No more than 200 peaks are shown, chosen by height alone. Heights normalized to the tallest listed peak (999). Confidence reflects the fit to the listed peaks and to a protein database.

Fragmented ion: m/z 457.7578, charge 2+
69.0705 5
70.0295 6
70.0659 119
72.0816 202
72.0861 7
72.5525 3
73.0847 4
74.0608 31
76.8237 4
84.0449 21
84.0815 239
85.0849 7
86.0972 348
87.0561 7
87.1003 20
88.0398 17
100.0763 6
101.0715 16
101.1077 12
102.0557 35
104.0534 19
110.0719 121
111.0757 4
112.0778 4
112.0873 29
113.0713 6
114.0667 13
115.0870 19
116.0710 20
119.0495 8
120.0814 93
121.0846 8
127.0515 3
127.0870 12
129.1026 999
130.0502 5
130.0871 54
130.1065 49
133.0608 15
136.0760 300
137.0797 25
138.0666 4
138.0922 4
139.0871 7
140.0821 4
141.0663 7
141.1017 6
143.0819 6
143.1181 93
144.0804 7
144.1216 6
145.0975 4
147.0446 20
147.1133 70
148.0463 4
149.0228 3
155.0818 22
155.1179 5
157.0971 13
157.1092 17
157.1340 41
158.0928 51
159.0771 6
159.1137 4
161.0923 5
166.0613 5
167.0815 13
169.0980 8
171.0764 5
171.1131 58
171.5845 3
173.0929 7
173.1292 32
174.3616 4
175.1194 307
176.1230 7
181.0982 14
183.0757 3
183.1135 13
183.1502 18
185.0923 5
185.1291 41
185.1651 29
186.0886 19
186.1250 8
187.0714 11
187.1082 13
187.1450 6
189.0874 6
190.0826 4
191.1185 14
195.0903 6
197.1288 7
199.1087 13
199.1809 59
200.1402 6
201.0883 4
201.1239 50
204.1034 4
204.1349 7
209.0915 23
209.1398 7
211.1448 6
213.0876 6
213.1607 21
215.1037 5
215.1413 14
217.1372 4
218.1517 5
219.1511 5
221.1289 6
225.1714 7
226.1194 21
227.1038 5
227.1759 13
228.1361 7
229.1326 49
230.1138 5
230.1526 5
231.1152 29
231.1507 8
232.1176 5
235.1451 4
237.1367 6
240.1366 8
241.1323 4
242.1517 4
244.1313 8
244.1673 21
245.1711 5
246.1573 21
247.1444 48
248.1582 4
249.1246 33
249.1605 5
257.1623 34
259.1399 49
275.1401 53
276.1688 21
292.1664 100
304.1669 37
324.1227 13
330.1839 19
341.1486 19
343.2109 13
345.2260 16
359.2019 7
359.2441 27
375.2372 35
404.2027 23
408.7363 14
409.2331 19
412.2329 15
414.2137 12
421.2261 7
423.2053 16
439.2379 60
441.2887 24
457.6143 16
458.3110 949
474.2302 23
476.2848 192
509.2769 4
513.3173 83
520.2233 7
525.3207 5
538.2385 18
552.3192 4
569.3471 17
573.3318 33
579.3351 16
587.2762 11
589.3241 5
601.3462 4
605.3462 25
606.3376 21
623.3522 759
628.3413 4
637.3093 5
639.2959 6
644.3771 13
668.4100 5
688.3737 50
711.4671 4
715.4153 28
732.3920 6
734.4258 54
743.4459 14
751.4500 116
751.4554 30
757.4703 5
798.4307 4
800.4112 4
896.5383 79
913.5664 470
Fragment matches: y(1) +R 175.1194, y(2) +T 276.1688, y(3) +V 375.2372, y(4) +T 476.2848, y(5) +F 623.3522, y(6) +K 751.4500, b(2) +YK 292.1664, b(3) +F 439.2379, y(1)-H2O 157.1092, y(1)-NH3 158.0928, y(2)-NH3 259.1399, y(5)-H2O 605.3462, y(6)-NH3 734.4258, b(2)-NH3 275.1401, b(3)-H2O 421.2261, immonium V 72.0816, immonium T 74.0608, immonium K-NH3 84.0815, immonium K 101.1077, immonium R-NH3 112.0873, immonium F 120.0814, immonium Y 136.0760, immonium V 13C 73.0847, immonium K-NH3 13C 85.0849, immonium F 13C 121.0846, immonium Y 13C 137.0797, y(1) 13C 176.1230
Candidates:
- YKFTVTR: 99%
Chemical formula: C43H67N11O11
Calculated monoisotopic mass: 913.5022 Da
Explained intensity: 34%
Bonds covered: 6 of 6
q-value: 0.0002
Protein: Biotin carboxylase (SMACR_09567, A0A8S8ZG96)
Location: 622-628
Observed mass: 913.501 Da

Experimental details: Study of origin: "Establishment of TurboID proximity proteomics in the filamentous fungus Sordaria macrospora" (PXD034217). Organism of origin: Sordaria macrospora. Enzyme: trypsin. Recorded on Q Exactive HF. Multiply charged fragments may be listed at their singly charged m/z, since the data were charge-deconvoluted.